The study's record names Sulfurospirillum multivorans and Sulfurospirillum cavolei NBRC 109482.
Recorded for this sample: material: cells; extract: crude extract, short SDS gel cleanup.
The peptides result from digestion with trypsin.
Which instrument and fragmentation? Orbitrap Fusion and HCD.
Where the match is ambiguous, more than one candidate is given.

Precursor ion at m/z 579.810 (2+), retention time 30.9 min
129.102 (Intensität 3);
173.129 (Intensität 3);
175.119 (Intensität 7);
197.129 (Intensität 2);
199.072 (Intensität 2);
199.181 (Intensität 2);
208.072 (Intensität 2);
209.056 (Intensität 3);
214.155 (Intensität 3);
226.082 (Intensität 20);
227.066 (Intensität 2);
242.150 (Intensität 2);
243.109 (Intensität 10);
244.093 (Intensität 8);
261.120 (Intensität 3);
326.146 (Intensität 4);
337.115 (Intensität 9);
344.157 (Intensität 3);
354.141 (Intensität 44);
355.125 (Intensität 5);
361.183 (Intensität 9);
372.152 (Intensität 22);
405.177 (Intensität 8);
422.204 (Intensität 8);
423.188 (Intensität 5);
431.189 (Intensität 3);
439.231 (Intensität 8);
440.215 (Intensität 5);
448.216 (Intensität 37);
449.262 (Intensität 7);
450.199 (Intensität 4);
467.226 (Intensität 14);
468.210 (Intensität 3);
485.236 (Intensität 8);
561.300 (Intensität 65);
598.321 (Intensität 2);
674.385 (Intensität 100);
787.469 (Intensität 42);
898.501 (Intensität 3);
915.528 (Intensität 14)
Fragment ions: 175.119 -> y1 | 361.183 -> y3 | 448.216 -> y4 | 561.300 -> y5 | 674.385 -> y6 | 787.469 -> y7 | 915.528 -> y8 | 244.093 -> b2 | 372.152 -> b3 | 485.236 -> b4 | 598.321 -> b5 | 431.189 -> y4-NH3 | 898.501 -> y8-NH3 | 449.262 -> y8-H2O^2 | 226.082 -> b2-H2O | 227.066 -> b2-NH3 | 354.141 -> b3-H2O | 355.125 -> b3-NH3 | 467.226 -> b4-H2O | 468.210 -> b4-NH3 | 344.157 -> a3 | 214.155 -> int(QI-CO) | 242.150 -> int(QI) | 243.109 -> int(NQ)
Candidates:
  ENQIIISGER | 70%
  ENQLIISGER | 30%
These differ only by I and L, which have the same mass.
Neutral mass: 1157.605 Da